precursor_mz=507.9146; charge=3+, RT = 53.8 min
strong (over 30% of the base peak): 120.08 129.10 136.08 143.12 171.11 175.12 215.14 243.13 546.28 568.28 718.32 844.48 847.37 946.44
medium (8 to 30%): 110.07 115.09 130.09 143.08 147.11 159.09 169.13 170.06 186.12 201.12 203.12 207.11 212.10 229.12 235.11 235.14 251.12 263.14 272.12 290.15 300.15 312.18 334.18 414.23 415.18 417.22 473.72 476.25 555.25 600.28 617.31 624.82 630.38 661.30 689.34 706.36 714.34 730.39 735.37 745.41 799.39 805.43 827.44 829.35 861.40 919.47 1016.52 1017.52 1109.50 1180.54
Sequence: IEVAYVEGDSFHR
Match confidence: 99%
Other possibilities: none
Modified residues: none; Formula: C68H100N18O22; Error: -2.6 ppm; Share of listed intensity explained: 61%; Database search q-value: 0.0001
Annotated peaks:
175.12	y1 +R
312.18	y2 +H
546.28	y4 +SF
661.30	y5 +D
718.32	y6 +G
847.37	y7 +E
946.44	y8 +V
473.72	y8++
1109.50	y9 +Y
555.25	y9++
1180.54	y10 +A
243.13	b2 +IE
829.35	y7-H2O
415.18	y7-H2O++
215.14	a2
143.12	VA-CO internal
171.11	VA internal
201.12	EV-CO internal
207.11	AY-CO internal
229.12	EV internal
235.11	AY internal
235.14	YV-CO internal
263.14	YV internal
300.15	EVA internal
334.18	VAY internal
110.07	imm(H)
120.08	imm(F)
136.08	imm(Y)

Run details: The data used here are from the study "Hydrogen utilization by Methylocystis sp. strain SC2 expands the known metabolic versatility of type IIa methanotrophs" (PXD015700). Source organism: Methylocystis hydrogenophila. Experimental condition: strain: SC2; material: cells. The peptides come from proteins digested with trypsin. Spectrometer: Q Exactive.